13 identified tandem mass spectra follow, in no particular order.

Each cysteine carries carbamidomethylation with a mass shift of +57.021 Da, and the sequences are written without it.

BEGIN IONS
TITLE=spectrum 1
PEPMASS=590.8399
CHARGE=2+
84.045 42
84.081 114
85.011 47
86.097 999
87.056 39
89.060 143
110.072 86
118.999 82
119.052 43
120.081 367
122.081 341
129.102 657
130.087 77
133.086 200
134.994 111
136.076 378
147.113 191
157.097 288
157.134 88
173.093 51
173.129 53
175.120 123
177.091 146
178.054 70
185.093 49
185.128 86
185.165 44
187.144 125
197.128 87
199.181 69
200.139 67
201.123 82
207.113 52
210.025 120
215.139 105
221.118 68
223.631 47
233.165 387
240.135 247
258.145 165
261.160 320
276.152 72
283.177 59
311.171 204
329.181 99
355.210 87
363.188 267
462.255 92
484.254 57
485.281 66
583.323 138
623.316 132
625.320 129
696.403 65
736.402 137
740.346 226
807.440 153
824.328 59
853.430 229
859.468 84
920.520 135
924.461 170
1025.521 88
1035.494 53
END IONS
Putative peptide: LFLAISQNFK
Est. probability: 0.99
Molecular formula: C57H89N13O14
Peaks accounted for: 86.10 L/I immonium, 129.10 y1-H2O, 233.17 a2, 120.08 F immonium, 261.16 b2, 311.17 internal-ISQ-H2O, 147.11 y1, 807.44 y7, 736.40 y6, 920.52 y8, 623.32 y5, 84.08 K-NH3 immonium, 329.18 internal-ISQ, 130.09 y1-NH3, 84.05 Q-NH3 immonium, 87.06 N immonium

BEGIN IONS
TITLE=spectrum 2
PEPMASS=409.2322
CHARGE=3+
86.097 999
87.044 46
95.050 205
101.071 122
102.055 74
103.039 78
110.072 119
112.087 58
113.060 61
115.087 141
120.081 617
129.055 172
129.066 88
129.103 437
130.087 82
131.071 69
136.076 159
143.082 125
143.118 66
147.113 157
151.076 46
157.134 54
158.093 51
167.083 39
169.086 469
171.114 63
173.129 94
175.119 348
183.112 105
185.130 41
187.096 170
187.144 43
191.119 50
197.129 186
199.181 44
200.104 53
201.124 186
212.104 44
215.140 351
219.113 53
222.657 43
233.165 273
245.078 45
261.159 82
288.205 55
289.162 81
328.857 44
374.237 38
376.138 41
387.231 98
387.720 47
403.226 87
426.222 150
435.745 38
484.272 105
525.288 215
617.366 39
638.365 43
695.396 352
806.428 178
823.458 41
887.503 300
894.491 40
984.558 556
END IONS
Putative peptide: LFAAQGIVHNR
Est. probability: 0.99
Molecular formula: C55H88N18O14
Peaks accounted for: 86.10 L/I immonium, 120.08 F immonium, 695.40 y6, 175.12 y1, 233.17 a2, 525.29 y4, 806.43 y7-NH3, 426.22 y3, 101.07 Q immonium, 110.07 H immonium, 403.23 precursor-H2O^3, 261.16 b2, 289.16 y2, 112.09 R-NH3 immonium, 158.09 y1-NH3, 823.46 y7, 894.49 y8

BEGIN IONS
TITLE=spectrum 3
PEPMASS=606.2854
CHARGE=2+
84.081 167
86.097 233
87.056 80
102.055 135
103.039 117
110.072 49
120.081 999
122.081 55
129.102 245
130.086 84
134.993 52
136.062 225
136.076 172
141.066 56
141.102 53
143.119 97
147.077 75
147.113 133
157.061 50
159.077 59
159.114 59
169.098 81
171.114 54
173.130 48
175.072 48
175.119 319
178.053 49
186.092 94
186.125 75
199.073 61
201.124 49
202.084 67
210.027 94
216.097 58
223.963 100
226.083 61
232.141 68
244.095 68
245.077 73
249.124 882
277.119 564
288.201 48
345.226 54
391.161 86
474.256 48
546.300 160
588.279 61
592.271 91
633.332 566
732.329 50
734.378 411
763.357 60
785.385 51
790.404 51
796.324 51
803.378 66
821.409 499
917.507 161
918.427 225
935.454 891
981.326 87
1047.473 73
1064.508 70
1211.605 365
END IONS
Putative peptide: FENSTSSNGLR
Est. probability: 0.99
Molecular formula: C49H78N16O20
Peaks accounted for: 120.08 F immonium, 935.45 y9, 249.12 a2, 633.33 y6, 277.12 b2, 821.41 y8, 734.38 y7, 175.12 y1, 86.10 L/I immonium, 918.43 y9-NH3, 546.30 y5, 102.06 E immonium, 143.12 internal-GL-CO, 391.16 b3, 87.06 N immonium, 147.08 internal-SS-CO, 1047.47 y10-NH3, 244.10 internal-EN, 202.08 internal-NS, 226.08 internal-EN-H2O, 216.10 internal-EN-CO, 171.11 internal-GL, 345.23 y3, 157.06 internal-SS-H2O, 175.07 internal-SS, 288.20 y2

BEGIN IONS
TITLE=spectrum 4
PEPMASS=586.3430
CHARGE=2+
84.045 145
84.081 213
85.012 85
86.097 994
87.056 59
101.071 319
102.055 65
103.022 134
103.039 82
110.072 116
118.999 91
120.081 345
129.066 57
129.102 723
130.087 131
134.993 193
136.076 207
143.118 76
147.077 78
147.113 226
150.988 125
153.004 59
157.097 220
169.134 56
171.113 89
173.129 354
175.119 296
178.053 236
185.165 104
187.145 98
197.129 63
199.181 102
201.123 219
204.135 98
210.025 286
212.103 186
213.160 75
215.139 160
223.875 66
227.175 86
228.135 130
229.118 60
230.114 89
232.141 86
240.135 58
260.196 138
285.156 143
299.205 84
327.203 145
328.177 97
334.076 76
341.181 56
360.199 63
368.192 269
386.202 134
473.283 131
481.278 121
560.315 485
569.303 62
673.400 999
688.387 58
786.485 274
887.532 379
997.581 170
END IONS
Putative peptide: GVQTIISLQGR
Est. probability: 0.99
Molecular formula: C50H90N16O16
Peaks accounted for: 673.40 y6, 86.10 L/I immonium, 129.10 a2, 560.32 y5, 887.53 y8, 173.13 internal-IS-CO, 101.07 Q immonium, 175.12 y1, 786.49 y7, 368.19 b4-H2O, 157.10 b2, 201.12 internal-IS, 212.10 internal-QT-H2O, 215.14 internal-TI, 84.05 Q-NH3 immonium, 285.16 b3, 386.20 b4, 473.28 y4, 228.14 internal-VQ, 481.28 b5-H2O, 199.18 internal-II-CO, 187.15 internal-TI-CO, 230.11 internal-QT, 227.18 internal-II, 232.14 y2, 197.13 internal-TI-H2O, 360.20 y3

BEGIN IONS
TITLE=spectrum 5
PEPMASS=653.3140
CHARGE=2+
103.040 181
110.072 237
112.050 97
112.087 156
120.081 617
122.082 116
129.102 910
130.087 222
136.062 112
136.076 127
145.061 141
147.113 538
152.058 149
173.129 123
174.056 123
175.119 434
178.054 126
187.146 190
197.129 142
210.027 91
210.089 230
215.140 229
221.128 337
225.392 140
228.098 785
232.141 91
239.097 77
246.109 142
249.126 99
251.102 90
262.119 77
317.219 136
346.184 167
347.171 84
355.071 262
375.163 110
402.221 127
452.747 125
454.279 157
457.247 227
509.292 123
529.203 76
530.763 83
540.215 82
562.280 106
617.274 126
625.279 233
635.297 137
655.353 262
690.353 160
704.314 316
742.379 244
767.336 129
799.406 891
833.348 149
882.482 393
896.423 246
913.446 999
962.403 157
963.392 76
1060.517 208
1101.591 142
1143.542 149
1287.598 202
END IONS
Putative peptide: GSTFNGSSNHGIK
Est. probability: 0.99
Molecular formula: C54H84N18O20
Peaks accounted for: 913.45 y9, 129.10 y1-H2O, 799.41 y8, 228.10 b3-H2O, 120.08 F immonium, 147.11 y1, 221.13 internal-TF-CO, 655.35 y6, 896.42 y9-NH3, 742.38 y7, 110.07 H immonium, 130.09 y1-NH3, 1060.52 y10, 454.28 y4, 246.11 b3, 145.06 b2, 317.22 y3, 375.16 b4-H2O, 249.13 internal-TF, 530.76 y10^2, 262.12 internal-FN

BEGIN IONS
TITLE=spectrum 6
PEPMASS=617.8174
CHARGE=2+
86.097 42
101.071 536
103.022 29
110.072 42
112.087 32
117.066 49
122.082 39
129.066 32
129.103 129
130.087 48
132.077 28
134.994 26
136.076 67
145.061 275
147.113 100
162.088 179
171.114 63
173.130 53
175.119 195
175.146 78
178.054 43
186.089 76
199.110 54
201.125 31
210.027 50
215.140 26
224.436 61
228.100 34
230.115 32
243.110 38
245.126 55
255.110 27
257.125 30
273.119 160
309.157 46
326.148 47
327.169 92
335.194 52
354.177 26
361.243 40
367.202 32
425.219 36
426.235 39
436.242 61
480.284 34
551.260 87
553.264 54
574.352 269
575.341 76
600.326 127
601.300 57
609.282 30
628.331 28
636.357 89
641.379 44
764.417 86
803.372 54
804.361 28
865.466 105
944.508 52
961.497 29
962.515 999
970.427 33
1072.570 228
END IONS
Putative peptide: SGQPTQVTTSTK
Est. probability: 0.99
Molecular formula: C50H87N15O21
Peaks accounted for: 962.52 y9, 101.07 Q immonium, 145.06 b2, 1072.57 y10-H2O, 273.12 b3, 129.10 y1-H2O, 865.47 y8, 147.11 y1, 327.17 internal-QPT, 636.36 y6, 764.42 y7, 186.09 internal-GQ, 171.11 internal-PT-CO, 436.24 y4, 245.13 a3, 199.11 internal-PT, 173.13 internal-VT-CO, 944.51 y9-H2O, 335.19 y3, 117.07 a2, 130.09 y1-NH3, 309.16 internal-QPT-H2O, 426.24 internal-PTQV, 230.12 internal-TQ, 201.13 internal-VT, 628.33 internal-PTQVTT, 255.11 b3-H2O

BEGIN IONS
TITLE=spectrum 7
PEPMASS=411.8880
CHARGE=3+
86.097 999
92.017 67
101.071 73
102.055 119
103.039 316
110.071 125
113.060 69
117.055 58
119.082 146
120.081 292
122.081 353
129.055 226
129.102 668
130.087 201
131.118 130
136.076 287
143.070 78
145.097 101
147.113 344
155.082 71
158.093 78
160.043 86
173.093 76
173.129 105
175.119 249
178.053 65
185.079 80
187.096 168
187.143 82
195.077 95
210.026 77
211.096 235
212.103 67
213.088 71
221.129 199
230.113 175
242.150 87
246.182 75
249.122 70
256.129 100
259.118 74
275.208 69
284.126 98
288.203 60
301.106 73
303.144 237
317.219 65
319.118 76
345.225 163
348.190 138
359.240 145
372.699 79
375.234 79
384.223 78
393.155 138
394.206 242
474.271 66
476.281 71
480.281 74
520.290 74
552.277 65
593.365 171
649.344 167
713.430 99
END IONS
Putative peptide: LQETLENMKK
Est. probability: 0.98
Molecular formula: C52H92N14O18S
Peaks accounted for: 86.10 L/I immonium, 129.10 y1-H2O, 147.11 y1, 130.09 y1-NH3, 102.06 E immonium, 242.15 b2, 520.29 y4, 101.07 Q immonium, 275.21 y2, 552.28 y9-NH3^2

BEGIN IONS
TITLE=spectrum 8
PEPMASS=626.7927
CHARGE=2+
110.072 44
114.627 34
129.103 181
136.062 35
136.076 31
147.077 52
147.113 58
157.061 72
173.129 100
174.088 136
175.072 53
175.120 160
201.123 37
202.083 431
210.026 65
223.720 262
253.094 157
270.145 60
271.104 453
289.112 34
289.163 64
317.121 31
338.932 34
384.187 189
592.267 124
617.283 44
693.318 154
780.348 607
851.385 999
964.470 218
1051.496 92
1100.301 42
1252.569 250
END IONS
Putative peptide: NSSIASTSSENR
Est. probability: 0.99
Molecular formula: C47H81N17O23
Peaks accounted for: 851.39 y8, 780.35 y7, 271.10 b3-H2O, 202.08 b2, 1252.57 precursor, 964.47 y9, 384.19 b4-H2O, 175.12 y1, 693.32 y6, 174.09 a2, 592.27 y5, 173.13 internal-SI-CO, 1051.50 y10, 157.06 internal-SS-H2O, 289.16 y2, 175.07 internal-SS, 147.08 internal-SS-CO, 201.12 internal-SI, 289.11 b3

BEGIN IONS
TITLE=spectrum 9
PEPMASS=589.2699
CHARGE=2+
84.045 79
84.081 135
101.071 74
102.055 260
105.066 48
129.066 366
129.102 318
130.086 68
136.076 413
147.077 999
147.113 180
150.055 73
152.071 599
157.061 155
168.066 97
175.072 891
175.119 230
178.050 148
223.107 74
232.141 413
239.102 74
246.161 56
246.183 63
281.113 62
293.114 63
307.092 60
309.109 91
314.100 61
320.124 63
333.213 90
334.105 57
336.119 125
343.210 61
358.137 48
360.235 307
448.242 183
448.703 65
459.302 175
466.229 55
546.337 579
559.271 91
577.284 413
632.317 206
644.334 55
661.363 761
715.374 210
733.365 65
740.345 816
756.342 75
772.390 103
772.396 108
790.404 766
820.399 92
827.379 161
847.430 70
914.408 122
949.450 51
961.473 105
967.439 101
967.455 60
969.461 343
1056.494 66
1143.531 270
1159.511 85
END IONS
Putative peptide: NDQSTPQTMR
Est. probability: 0.90
Molecular formula: C45H76N16O19S
Peaks accounted for: 175.12 y1, 632.32 y5, 820.40 y7, 84.05 Q-NH3 immonium, 101.07 Q immonium, 733.37 y6, 358.14 b3

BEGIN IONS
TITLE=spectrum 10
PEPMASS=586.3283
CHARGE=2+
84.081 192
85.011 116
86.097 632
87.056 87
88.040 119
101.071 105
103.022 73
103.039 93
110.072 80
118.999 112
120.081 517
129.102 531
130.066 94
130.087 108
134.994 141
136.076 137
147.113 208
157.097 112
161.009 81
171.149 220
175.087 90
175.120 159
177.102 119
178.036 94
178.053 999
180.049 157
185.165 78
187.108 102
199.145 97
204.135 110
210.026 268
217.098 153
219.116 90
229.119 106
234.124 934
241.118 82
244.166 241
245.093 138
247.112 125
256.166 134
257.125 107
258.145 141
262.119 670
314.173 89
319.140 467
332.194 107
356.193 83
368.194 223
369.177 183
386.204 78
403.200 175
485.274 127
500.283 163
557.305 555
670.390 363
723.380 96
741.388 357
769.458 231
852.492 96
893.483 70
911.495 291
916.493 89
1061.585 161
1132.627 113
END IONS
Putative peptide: VGVM[Oxidation]VLGPAGAGK
Est. probability: 0.99
Molecular formula: C51H90N14O15S
Peaks accounted for: 86.10 L/I immonium, 557.31 y7, 129.10 a2, 670.39 y8, 769.46 y9, 147.11 y1, 84.08 K-NH3 immonium, 403.20 b4, 500.28 y6, 258.15 y3-NH3, 256.17 b3, 157.10 b2, 204.14 y2, 130.09 y1-NH3, 332.19 y4, 257.13 internal-AGAG, 187.11 y2-NH3, 852.49 y10-CH4SO, 916.49 y10, 386.20 y5-NH3

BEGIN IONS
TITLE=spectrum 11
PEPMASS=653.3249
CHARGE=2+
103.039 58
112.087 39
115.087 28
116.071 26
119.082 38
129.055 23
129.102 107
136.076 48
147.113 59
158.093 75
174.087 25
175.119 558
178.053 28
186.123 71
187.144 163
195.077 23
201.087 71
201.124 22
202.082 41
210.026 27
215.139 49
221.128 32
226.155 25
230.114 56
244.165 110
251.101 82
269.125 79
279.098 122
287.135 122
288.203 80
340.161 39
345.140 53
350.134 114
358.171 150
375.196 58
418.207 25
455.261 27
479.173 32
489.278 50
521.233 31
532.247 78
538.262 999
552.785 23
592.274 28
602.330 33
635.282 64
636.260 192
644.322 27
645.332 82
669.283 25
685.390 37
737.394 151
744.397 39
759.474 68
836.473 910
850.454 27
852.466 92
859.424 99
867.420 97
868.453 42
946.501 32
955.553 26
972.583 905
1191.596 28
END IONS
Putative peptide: NSSATKDFPNPK
Est. probability: 0.90
Molecular formula: C56H88N16O20
Peaks accounted for: 244.17 y2, 129.10 y1-H2O, 147.11 y1, 202.08 b2, 602.33 y5, 946.50 y8, 1191.60 y11, 455.26 y4, 644.32 precursor-H2O^2, 226.16 y2-H2O, 174.09 a2, 552.79 y10^2

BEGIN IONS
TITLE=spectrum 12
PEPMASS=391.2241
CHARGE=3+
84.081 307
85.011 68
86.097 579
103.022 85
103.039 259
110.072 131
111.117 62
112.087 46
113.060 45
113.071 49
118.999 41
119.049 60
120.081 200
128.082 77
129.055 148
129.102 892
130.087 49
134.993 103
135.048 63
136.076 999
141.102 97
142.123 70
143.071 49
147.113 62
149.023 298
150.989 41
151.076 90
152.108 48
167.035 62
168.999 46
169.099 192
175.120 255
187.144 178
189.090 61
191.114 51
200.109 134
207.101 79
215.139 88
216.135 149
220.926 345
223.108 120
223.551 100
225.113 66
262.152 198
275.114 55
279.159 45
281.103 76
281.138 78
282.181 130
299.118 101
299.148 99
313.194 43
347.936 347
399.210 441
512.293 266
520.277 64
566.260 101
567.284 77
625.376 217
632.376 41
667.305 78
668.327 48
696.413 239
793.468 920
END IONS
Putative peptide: YSKPALLHSR
Est. probability: 0.99
Molecular formula: C53H86N16O14
Peaks accounted for: 136.08 Y immonium, 793.47 y7, 86.10 L/I immonium, 399.21 y3, 84.08 K-NH3 immonium, 512.29 y4, 175.12 y1, 696.41 y6, 625.38 y5, 262.15 y2, 169.10 internal-PA, 216.14 internal-SK, 200.11 y3^2, 110.07 H immonium, 282.18 internal-PAL, 223.11 a2, 141.10 internal-PA-CO, 112.09 R-NH3 immonium, 313.19 y5^2

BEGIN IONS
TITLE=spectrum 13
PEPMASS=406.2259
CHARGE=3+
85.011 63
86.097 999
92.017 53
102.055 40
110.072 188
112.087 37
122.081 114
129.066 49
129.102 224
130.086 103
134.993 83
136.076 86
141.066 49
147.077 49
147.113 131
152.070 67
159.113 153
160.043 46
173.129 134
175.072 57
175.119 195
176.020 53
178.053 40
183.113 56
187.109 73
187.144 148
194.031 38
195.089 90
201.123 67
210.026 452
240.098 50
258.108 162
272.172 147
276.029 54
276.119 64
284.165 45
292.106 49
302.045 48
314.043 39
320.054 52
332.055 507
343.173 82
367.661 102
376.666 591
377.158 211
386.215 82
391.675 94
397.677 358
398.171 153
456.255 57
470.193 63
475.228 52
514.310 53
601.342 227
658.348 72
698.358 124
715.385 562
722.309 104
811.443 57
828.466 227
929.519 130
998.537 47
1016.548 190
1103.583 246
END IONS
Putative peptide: ISSTLNSKNPR
Est. probability: 0.99
Molecular formula: C50H89N17O18
Peaks accounted for: 86.10 L/I immonium, 715.39 y6, 1103.58 y10, 828.47 y7, 601.34 y5, 175.12 y1, 1016.55 y9, 258.11 internal-SST-H2O, 272.17 y2, 173.13 a2, 929.52 y8, 698.36 y6-NH3, 386.22 y3, 201.12 b2, 276.12 internal-SST, 811.44 y7-NH3, 456.26 y8-H2O^2, 183.11 b2-H2O, 514.31 y4, 998.54 y9-H2O, 112.09 R-NH3 immonium

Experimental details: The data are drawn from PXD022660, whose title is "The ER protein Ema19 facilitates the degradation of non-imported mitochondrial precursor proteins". The study covers Chlamydomonas reinhardtii and Saccharomyces cerevisiae. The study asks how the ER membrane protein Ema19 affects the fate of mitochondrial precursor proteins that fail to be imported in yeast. Protease used: trypsin. The spectra were recorded on Q Exactive HF. Note that fragments of known charge are reported as if singly charged.